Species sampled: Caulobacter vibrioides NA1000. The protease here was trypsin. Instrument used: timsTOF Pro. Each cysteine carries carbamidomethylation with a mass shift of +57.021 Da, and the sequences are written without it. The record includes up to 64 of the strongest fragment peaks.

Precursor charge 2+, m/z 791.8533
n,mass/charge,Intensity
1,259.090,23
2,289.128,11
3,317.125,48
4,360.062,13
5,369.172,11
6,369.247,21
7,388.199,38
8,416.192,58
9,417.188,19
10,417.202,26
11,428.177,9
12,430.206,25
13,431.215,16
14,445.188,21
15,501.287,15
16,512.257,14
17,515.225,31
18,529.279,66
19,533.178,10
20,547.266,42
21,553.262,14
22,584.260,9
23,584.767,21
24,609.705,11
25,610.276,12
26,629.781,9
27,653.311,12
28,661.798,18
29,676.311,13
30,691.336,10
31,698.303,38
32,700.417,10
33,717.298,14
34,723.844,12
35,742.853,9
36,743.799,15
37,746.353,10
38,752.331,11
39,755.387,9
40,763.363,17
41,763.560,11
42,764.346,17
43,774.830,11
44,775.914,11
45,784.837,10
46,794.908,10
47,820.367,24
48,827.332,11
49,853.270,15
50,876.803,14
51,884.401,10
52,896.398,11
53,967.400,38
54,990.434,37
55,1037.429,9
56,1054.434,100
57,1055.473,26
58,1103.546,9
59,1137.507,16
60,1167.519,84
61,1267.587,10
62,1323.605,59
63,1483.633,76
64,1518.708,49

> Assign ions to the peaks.
289.128	a3
317.125	b3
388.199	a4
416.192	b4
501.287	a5
529.279	b5
547.266	y5
584.260	y11(2+)
653.311	y13-H2O(2+)
676.311	y6
820.367	b8
967.400	y9
990.434	y10-CH4SO
1054.434	y10
1167.519	y11
1323.605	y13
1483.633	y14

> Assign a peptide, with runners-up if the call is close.
VCGVISM[Oxidation]GSEADVDK [0.99]

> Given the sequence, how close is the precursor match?
The m/z calculates to 791.8580, so the error is -5.9 ppm.